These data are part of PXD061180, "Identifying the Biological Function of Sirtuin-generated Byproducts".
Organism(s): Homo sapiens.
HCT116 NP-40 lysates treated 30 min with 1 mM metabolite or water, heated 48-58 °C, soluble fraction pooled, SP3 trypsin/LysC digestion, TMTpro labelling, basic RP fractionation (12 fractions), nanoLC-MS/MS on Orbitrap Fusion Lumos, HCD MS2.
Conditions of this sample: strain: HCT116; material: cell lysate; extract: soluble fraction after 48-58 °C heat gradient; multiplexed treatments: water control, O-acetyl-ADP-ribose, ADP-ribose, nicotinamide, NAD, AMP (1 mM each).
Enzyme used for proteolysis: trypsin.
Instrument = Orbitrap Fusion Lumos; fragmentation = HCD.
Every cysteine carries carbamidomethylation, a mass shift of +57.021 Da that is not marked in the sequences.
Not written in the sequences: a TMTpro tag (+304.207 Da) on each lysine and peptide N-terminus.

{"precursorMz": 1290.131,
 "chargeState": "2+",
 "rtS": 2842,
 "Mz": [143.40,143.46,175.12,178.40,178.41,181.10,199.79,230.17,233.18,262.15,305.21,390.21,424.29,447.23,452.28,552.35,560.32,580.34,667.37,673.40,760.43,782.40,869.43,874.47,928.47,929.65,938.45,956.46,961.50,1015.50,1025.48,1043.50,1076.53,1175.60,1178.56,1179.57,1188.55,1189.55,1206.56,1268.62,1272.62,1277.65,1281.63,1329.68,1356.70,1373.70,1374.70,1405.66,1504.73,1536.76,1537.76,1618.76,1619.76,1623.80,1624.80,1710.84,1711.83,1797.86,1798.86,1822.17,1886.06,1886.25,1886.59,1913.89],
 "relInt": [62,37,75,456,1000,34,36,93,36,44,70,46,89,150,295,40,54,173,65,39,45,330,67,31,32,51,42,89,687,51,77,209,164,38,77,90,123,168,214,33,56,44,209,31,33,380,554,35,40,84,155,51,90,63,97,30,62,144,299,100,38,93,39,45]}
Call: FQSDSSSYPTVDSNSLLGQSR
Match confidence: 99%
Theoretical neutral mass: 2578.2472 Da; Bonds covered: 19 of 20; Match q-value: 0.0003; From protein: Serine/arginine repetitive matrix protein 2 (SRRM2, Q9UQ35); Protein positions: 1138-1158; Taxon: Homo sapiens; Observed mass: 2578.247 Da
Interpreted peaks: 961.50 y9, 1374.70 y13 13C, 1373.70 y13, 782.40 b4, 1798.86 y17 13C, 452.28 b1, 1206.56 b8, 1043.50 b7, 1281.63 precursor-NH3^2, 580.34 b2, 1189.55 b8-H2O 13C, 1076.53 y10, 447.23 y4, 1797.86 y17, 1188.55 b8-H2O, 1624.80 y15 13C, 1179.57 a8 13C, 1619.76 b12 13C, 956.46 b6, 424.29 a1, 1536.76 y14, 1025.48 b7-H2O, 1178.56 a8, 175.12 y1, 305.21 tag ion, 869.43 b5, 667.37 b3, 1623.80 y15, 560.32 y5, 1015.50 a7, 1618.76 b12, 390.21 y3, 760.43 y7, 262.15 y2, 938.45 b6-H2O, 552.35 a2, 673.40 y6, 1175.60 y11, 928.47 a6, 874.47 y8, 1710.84 y16